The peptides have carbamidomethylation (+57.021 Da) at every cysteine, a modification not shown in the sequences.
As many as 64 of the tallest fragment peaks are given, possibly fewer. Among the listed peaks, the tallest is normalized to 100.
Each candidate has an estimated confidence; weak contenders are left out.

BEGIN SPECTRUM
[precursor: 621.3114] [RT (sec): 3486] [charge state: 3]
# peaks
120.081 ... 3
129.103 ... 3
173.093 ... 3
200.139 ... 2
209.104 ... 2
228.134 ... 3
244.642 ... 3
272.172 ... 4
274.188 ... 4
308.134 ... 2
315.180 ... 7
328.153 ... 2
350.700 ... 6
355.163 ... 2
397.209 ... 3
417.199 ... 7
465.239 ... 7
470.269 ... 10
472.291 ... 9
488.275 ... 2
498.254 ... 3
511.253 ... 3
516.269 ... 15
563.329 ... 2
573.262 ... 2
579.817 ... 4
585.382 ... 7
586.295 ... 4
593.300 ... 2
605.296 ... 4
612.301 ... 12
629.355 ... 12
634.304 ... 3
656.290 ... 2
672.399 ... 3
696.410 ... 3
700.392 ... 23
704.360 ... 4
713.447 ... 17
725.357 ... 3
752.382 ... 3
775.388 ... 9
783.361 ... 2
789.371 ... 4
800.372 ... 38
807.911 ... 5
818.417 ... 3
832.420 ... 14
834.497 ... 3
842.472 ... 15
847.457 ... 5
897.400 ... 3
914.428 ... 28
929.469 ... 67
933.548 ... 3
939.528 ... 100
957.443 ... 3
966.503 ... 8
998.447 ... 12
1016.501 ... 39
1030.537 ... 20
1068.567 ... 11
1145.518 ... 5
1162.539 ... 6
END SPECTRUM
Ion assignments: 397.209 = y3 | 511.253 = y4 | 612.301 = y5 | 800.372 = y7 | 914.428 = y8 | 1162.539 = y10 | 209.104 = b2 | 417.199 = b4 | 516.269 = b5 | 629.355 = b6 | 315.180 = b6(2+) | 700.392 = b7 | 350.700 = b7(2+) | 847.457 = b8 | 129.103 = y1-H2O | 783.361 = y7-NH3 | 897.400 = y8-NH3 | 998.447 = y9-NH3 | 1145.518 = y10-NH3 | 573.262 = y10-NH3(2+) | 818.417 = y15-H2O(2+) | 328.153 = b3-H2O | 498.254 = b5-H2O | 488.275 = a5 | 672.399 = a7 | 120.081 = Imm-F
Proposed peptide: HAHAVLAFTNSTTNSYK
Certainty: 99%
Elemental formula: C82H124N24O26 | Theoretical neutral mass: 1860.9119 Da | Precursor mass error: +0.3 ppm | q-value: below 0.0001 | Protein's organism: Toxoplasma gondii | Neutral mass: 1860.912 Da | Order not shown by the fragments: H1-A2, H3-A4, S11-T12, S15-K17

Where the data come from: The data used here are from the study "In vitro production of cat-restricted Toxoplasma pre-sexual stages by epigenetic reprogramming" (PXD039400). Organisms in this study: Homo sapiens and Toxoplasma gondii RH. Sample conditions: strain: RH AP2XII-1 mAID / AP2XI-2 mAID; material: infected human foreskin fibroblast cells; genotype: AP2XII-1 and AP2XI-2 conditional double knockdown (auxin-inducible degron); treatment: indole-3-acetic acid (AP2 depletion); time: 48 h; medium: DMEM with 10% fetal bovine serum. Proteins were cut into peptides with trypsin. MS used: Q Exactive HF.